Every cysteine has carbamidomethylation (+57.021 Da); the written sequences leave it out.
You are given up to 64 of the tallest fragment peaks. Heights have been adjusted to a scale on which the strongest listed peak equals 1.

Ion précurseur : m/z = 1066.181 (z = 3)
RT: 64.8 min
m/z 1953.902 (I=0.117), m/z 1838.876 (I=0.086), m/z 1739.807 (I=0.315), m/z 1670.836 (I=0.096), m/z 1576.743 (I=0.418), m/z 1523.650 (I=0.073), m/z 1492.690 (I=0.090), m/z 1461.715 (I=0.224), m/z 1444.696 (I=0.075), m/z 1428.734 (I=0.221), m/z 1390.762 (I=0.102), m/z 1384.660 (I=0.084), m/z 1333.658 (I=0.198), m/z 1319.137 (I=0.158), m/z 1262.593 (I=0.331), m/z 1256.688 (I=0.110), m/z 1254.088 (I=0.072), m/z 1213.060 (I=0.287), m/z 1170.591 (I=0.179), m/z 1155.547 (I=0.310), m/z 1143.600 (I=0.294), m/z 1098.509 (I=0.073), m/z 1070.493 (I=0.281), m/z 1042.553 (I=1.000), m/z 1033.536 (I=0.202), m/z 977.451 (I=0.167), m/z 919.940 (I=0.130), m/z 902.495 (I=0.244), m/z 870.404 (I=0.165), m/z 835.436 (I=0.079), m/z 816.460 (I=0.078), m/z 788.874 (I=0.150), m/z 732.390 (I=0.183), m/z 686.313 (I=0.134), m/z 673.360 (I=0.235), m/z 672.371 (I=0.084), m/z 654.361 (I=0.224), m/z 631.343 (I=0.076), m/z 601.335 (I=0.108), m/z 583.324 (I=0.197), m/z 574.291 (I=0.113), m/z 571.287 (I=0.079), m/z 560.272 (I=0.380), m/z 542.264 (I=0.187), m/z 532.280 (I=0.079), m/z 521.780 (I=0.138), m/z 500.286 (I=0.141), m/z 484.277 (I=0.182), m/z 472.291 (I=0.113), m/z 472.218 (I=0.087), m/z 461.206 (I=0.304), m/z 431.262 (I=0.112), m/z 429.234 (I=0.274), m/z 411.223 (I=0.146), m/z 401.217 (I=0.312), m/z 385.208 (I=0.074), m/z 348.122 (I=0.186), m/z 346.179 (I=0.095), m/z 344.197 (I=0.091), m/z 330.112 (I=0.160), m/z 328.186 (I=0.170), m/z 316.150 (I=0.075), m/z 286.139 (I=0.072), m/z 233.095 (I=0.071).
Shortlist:
1. LVDTMIVDGLWDVYN[+0.9840]QYHMGITAENVAK 50%
2. LVDTMLVDGLWDVYN[+0.9840]QYHMGITAENVAK 50%
These differ only by I and L, which have the same mass.
Measured neutral mass: 3195.521 Da
Assignments (first sequence): 233.095: internal-TM; 286.139: internal-DGL; 316.150: internal-VDT; 328.186: b3; 330.112: internal-DTM-H2O; 344.197: internal-MIV; 346.179: internal-TMI; 348.122: internal-DTM; 385.208: internal-IVDG; 411.223: b4-H2O; 429.234: b4; 431.262: y4; 461.206: internal-DTMI; 472.218: internal-DGLW; 532.280: a5; 542.264: b5-H2O; 560.272: b5; 631.343: y6; 673.360: b6; 732.390: y7; 788.874: y14++; 870.404: y15++; 902.495: y9; 919.940: y16++; 977.451: y17++; 1033.536: y10; 1070.493: y18++; 1155.547: y20++; 1170.591: y11; 1213.060: y21++; 1254.088: y22-NH3++; 1262.593: y22++; 1333.658: y12; 1384.660: y24++; 1444.696: y13-NH3; 1461.715: y13; 1492.690: y26++; 1576.743: y14; 1739.807: y15; 1838.876: y16; 1953.902: y17

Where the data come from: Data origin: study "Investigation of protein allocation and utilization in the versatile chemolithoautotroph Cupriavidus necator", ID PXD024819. Sample origin: Cupriavidus necator H16. The sample: strain: H16 (DSM 428); genome: GCA_000009285.2; material: whole cells; setting: chemostat steady state; medium: minimal medium, ammonium limitation (fructose carbon source); dilution rate: 0.20 per hour. The digestion used trypsin. Acquisition: HCD on Q Exactive HF.